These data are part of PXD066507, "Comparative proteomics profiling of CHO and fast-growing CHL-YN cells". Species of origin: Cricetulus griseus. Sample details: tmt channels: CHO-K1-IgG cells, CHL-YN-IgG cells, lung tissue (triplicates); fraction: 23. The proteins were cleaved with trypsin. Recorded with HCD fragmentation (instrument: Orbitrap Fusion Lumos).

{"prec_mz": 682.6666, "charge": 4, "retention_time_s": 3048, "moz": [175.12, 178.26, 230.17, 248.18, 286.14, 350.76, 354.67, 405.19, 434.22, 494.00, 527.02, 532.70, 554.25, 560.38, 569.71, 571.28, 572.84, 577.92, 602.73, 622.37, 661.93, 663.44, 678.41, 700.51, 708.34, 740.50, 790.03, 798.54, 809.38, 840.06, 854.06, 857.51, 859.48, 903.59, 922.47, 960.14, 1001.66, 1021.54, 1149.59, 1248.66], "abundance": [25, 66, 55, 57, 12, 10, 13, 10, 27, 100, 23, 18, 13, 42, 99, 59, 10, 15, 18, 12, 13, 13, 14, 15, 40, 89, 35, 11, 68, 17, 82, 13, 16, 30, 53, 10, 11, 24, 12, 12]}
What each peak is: {"y1": 175.12, "whole tag": 230.17, "y4(2+)": 286.14, "b2(2+)": 350.76, "y5(2+)": 354.67, "y6(2+)": 405.19, "y3": 434.22, "b7(3+)": 494.00, "b8(3+)": 527.02, "y4-NH3": 554.25, "b9(3+)": 569.71, "y4": 571.28, "b4(2+)": 577.92, "b10(3+)": 602.73, "prec-NH3(4+)": 678.41, "b2": 700.51, "y5": 708.34, "b7(2+)": 740.50, "b8(2+)": 790.03, "y6": 809.38, "b9(2+)": 854.06, "b10(2+)": 903.59, "y7": 922.47, "b11(2+)": 960.14, "b12-H2O(2+)": 1001.66, "y8": 1021.54, "y9": 1149.59, "y10": 1248.66}
Ranking: {"[+229.1629]-LK[+229.1629]PK[+229.1629]PIDVQVITHHMQR": 0.90, "[+229.1629]-IK[+229.1629]PK[+229.1629]PVEVQVITHHMQR": 0.05}
The fragments do not clearly separate these candidates.
Modifications: a TMT 6/10/11-plex tag on the N-terminus, a TMT 6/10/11-plex tag on K2 and a TMT 6/10/11-plex tag on K4
Calculated mass: 2726.6350 Da
Explained intensity: 77%
Bonds covered: 11 of 16
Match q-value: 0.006
Protein: Actin-related protein 3 (Actr3, G3GZE6)
Protein positions: 358-374
Observed mass: 2726.637 Da
Stretches of unproven order: L1-K2, P3-K4, P5-D7, M15-Q16